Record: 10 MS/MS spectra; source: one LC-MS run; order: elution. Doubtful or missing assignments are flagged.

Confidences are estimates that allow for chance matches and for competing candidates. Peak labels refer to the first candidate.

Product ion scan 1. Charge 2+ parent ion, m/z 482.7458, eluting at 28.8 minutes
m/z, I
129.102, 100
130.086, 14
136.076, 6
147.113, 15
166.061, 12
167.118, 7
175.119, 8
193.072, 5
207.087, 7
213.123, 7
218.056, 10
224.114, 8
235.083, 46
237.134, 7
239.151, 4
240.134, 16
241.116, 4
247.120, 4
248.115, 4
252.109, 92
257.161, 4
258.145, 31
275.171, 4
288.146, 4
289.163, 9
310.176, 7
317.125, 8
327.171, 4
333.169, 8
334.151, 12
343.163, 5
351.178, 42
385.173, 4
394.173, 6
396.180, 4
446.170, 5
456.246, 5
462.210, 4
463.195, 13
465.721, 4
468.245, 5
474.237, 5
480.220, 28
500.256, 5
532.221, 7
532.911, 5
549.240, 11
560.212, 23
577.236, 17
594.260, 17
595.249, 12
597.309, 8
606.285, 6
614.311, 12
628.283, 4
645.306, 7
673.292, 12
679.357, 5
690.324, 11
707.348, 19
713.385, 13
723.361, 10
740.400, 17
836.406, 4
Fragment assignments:
147.113 → y1
275.171 → y2
614.311 → y5
713.385 → y6
252.109 → b2
351.178 → b3
480.220 → b4
577.236 → b5
690.324 → b6
129.102 → y1-H2O
130.086 → y1-NH3
257.161 → y2-H2O
258.145 → y2-NH3
468.245 → y4-NH3
235.083 → b2-NH3
333.169 → b3-H2O
334.151 → b3-NH3
462.210 → b4-H2O
463.195 → b4-NH3
560.212 → b5-NH3
673.292 → b6-NH3
224.114 → a2
549.240 → a5
474.237 → prec-NH3++
237.134 → int HV
Proposed peptide: NHVEN[-17.0265]LQK
Assignment confidence: about even
Could also be: NHVENLQ[-17.0265]K (less likely)

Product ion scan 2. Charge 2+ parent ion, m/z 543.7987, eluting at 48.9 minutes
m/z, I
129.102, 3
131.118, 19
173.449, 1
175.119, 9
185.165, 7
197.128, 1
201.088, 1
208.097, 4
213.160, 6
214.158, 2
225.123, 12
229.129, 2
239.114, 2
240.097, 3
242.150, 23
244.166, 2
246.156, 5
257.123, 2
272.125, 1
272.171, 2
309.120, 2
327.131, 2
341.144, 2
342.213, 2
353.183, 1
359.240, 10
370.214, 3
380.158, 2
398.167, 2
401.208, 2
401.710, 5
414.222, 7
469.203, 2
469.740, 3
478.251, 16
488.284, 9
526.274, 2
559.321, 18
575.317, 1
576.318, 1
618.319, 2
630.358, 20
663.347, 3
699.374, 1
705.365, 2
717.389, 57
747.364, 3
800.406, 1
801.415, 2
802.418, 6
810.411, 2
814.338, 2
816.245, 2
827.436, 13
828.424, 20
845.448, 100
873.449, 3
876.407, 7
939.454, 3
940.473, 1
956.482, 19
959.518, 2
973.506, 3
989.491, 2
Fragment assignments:
488.284 → y4
717.389 → y6
845.448 → y8
973.506 → y9
242.150 → b2
129.102 → y1-H2O
699.374 → y6-H2O
827.436 → y8-H2O
828.424 → y8-NH3
414.222 → y8-H2O++
956.482 → y9-NH3
478.251 → y9-H2O++
225.123 → b2-NH3
353.183 → b4-NH3
214.158 → a2
257.123 → int QGA
Proposed peptide: LQGATQLNNK
Assignment confidence: almost certain
Could also be: none found

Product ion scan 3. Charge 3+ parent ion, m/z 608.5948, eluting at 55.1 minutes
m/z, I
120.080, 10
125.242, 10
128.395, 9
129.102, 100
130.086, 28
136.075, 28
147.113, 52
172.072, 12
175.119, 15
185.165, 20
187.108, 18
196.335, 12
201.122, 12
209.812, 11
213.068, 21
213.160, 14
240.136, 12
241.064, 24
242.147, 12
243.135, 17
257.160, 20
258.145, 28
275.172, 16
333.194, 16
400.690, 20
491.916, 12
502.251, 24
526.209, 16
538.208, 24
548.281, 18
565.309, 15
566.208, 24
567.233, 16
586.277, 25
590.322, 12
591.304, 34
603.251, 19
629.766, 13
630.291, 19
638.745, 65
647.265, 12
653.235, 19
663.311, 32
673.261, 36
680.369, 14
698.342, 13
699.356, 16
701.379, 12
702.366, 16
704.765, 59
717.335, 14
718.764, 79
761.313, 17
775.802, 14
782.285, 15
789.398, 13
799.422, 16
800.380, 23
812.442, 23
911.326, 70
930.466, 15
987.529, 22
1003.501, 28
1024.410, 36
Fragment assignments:
147.113 → y1
275.172 → y2
548.281 → y4
663.311 → y5
800.380 → y6
400.690 → y6++
586.277 → y9++
241.064 → b2
566.208 → b5
653.235 → b6
782.285 → b7
911.326 → b8
1024.410 → b9
638.745 → b11++
718.764 → b12++
129.102 → y1-H2O
130.086 → y1-NH3
257.160 → y2-H2O
258.145 → y2-NH3
213.068 → a2
538.208 → a5
526.209 → int LHDC[+57.0215]
Proposed peptide: C[+39.9949]PSTHSEELHDC[+57.0215]IQK
Assignment confidence: more likely than not
Could also be: none found

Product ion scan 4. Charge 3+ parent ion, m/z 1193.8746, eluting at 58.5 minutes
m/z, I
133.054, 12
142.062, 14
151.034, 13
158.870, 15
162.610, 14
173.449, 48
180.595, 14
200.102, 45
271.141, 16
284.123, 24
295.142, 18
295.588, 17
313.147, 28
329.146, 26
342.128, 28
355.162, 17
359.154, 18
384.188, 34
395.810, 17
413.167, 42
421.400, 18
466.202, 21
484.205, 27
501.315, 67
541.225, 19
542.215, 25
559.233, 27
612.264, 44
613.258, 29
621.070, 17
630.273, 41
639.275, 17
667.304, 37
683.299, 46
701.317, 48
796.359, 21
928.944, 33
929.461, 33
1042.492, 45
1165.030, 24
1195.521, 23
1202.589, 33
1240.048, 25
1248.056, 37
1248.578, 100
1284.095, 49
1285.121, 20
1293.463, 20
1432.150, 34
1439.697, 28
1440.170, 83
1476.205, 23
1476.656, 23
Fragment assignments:
501.315 → y4
1202.589 → y10
1042.492 → y19++
1248.578 → y23++
1284.095 → y24++
1440.170 → y27++
200.102 → b2
329.146 → b3
559.233 → b5
630.273 → b6
701.317 → b7
1240.048 → y23-NH3++
413.167 → b4-NH3
541.225 → b5-H2O
542.215 → b5-NH3
612.264 → b6-H2O
613.258 → b6-NH3
683.299 → b7-H2O
355.162 → int APAD
Proposed peptide: AQETEAAPSQAPADEPEPESAAAQ[+0.9840]SQENQDTRPK
Assignment confidence: about even
Could also be: AQETEAAPSQAPADEPEPESAAAQSQEN[+0.9840]QDTRPK (less likely)

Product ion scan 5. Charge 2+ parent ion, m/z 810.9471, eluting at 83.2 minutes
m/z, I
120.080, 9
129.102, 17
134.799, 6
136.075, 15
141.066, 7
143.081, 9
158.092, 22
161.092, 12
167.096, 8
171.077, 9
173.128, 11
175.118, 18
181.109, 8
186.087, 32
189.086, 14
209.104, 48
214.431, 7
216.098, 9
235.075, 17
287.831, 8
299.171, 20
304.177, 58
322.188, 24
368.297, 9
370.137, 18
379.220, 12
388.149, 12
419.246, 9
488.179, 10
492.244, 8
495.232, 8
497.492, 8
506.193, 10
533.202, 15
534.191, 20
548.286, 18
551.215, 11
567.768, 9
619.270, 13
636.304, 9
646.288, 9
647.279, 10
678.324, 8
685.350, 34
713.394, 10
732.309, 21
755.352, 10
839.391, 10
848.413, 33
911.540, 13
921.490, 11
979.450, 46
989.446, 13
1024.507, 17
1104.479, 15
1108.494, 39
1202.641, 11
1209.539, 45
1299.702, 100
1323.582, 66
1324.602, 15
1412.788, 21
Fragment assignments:
175.118 → y1
713.394 → y6
911.540 → y8
1202.641 → y10
1299.702 → y11
1412.788 → y12
209.104 → b2
322.188 → b3
419.246 → b4
158.092 → y1-NH3
304.177 → b3-H2O
181.109 → a2
136.075 → imm(Y)
Proposed peptide: HALPYQVVEVNPVR
Assignment confidence: highly likely
Could also be: none found

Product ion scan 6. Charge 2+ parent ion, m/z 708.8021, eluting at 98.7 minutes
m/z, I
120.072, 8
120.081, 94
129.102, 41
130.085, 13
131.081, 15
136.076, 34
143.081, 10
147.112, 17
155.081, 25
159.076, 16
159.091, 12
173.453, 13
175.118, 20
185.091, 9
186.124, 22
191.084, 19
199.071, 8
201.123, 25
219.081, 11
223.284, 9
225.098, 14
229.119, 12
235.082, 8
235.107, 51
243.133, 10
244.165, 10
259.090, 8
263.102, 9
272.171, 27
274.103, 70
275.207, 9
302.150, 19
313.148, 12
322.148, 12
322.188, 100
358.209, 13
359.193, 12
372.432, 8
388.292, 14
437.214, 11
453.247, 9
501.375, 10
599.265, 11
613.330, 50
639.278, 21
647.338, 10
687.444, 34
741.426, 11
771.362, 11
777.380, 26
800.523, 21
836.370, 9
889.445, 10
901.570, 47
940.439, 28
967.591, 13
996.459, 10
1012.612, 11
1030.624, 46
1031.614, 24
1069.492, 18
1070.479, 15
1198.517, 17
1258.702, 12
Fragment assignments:
175.118 → y1
272.171 → y2
777.380 → y6
940.439 → y7
1069.492 → y8
1198.517 → y9
219.081 → b2
191.084 → a2
136.076 → imm(Y)
Proposed peptide: SMEEYTC[+57.0215]MIPR
Assignment confidence: highly likely
Could also be: none found

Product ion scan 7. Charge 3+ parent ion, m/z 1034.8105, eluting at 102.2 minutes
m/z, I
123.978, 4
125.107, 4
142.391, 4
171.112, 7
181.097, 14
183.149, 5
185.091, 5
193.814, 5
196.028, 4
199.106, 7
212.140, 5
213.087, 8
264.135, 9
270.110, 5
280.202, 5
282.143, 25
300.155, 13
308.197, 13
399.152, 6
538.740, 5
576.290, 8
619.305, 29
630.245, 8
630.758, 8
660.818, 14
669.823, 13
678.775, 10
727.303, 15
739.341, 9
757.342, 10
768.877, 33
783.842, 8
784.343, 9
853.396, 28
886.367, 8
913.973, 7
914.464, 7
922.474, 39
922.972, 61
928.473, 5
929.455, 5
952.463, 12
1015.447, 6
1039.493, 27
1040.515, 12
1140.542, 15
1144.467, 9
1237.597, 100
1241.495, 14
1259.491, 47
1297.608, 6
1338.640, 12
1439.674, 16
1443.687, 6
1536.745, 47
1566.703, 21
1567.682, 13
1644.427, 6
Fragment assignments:
576.290 → y4
739.341 → y5
853.396 → y6
952.463 → y7
1039.493 → y8
1140.542 → y9
1237.597 → y10
619.305 → y10++
1338.640 → y11
669.823 → y11++
1439.674 → y12
1536.745 → y13
768.877 → y13++
922.474 → y16++
270.110 → b3
399.152 → b4
757.342 → b7
886.367 → b8
1144.467 → b10
1259.491 → b11
630.245 → b11++
678.775 → b12++
727.303 → b13++
1566.703 → b14
783.842 → b14++
660.818 → y11-H2O++
913.973 → y16-NH3++
1241.495 → b11-H2O
171.112 → int PT-CO
181.097 → int PT-H2O
185.091 → int PD-CO
199.106 → int PT
213.087 → int PD
282.143 → int PTT-H2O
300.155 → int PTT
308.197 → int PPL
784.343 → b14++ 13C
922.972 → y16++ 13C
Proposed peptide: GPDETKEEEEDPPLPTTPTSVNYH[+15.9949]FTR
Assignment confidence: more likely than not
Could also be: none found

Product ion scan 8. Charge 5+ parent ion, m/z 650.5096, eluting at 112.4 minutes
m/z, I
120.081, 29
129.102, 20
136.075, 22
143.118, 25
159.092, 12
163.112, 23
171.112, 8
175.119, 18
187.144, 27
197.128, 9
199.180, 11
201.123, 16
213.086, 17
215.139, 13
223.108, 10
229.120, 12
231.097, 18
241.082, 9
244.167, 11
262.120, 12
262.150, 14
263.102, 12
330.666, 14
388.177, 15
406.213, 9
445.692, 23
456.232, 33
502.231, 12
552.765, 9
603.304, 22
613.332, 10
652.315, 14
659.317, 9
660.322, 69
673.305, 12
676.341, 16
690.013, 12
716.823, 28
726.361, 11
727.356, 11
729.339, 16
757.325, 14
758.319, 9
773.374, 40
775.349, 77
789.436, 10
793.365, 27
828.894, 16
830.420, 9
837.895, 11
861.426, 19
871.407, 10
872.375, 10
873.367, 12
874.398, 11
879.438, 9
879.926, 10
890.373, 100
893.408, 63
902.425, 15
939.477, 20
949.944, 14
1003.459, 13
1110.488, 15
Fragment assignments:
175.119 → y1
262.150 → y2
456.232 → y4
603.304 → y5
660.322 → y6
330.666 → y6++
775.349 → y7
388.177 → y7++
890.373 → y8
445.692 → y8++
1003.459 → y9
502.231 → y9++
552.765 → y10++
837.895 → b14++
902.425 → b15++
757.325 → y7-H2O
758.319 → y7-NH3
872.375 → y8-H2O
241.082 → b2-H2O
1110.488 → b9-H2O
729.339 → b12-H2O++
793.365 → b13-H2O++
828.894 → b14-H2O++
893.408 → b15-H2O++
949.944 → b16-H2O++
231.097 → a2
187.144 → int IT-CO
197.128 → int IT-H2O
201.123 → int VE-CO
215.139 → int IT
229.120 → int VE
262.120 → int GFG
676.341 → int PHLQAE
120.081 → imm(F)
Proposed peptide: EEITM[+15.9949]EHLEPHLQAEIVETIDN[+0.9840]GFGHSR
Assignment confidence: highly likely
Could also be: none found

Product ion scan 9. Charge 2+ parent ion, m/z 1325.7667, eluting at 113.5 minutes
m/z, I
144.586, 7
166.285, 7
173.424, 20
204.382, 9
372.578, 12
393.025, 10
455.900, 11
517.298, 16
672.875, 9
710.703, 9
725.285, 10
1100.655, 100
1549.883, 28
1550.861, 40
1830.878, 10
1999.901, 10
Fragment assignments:
1549.883 → y14
1100.655 → b11
Proposed peptide: IAAFIAMVGILSIVAQTAFLSILMR via the M+1 peak
Assignment confidence: about even
Could also be: none found

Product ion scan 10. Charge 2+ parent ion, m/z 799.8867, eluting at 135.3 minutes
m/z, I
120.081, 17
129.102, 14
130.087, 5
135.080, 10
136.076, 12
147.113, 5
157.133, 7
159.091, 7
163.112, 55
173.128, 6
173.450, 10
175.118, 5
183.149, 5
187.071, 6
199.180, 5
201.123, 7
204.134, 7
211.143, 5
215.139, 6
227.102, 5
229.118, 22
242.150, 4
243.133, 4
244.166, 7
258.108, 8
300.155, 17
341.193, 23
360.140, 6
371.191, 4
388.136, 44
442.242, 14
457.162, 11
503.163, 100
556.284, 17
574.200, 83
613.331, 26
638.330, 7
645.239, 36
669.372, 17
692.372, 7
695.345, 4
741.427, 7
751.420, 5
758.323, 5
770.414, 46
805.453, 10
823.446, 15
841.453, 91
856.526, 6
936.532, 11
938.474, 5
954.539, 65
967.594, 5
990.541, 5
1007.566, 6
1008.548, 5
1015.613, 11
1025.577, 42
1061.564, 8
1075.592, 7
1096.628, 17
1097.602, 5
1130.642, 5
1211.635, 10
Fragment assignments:
147.113 → y1
204.134 → y2
341.193 → y3
442.242 → y4
556.284 → y5
669.372 → y6
770.414 → y7
841.453 → y8
954.539 → y9
1025.577 → y10
1211.635 → y12
388.136 → b3
503.163 → b4
574.200 → b5
645.239 → b6
758.323 → b7
129.102 → y1-H2O
130.087 → y1-NH3
823.446 → y8-H2O
936.532 → y9-H2O
1007.566 → y10-H2O
1008.548 → y10-NH3
360.140 → a3
187.071 → int DA
201.123 → int LD-CO
215.139 → int TL
229.118 → int LD
258.108 → int DAA
300.155 → int LDA
371.191 → int LDAA
Proposed peptide: C[+39.9949]MLDAALATLNTHGK
Assignment confidence: more likely than not
Could also be: none found

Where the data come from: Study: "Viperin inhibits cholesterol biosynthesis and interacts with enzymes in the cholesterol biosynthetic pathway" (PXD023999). This one is from Homo sapiens. Sample conditions: strain: HEK293T; material: cells; genotype: 3x-FLAG-viperin overexpression; treatment: anti-FLAG pull-down; extract: anti-FLAG immunoprecipitation. The digesting enzyme was trypsin. Note that the data were acquired on Orbitrap Fusion with HCD fragmentation.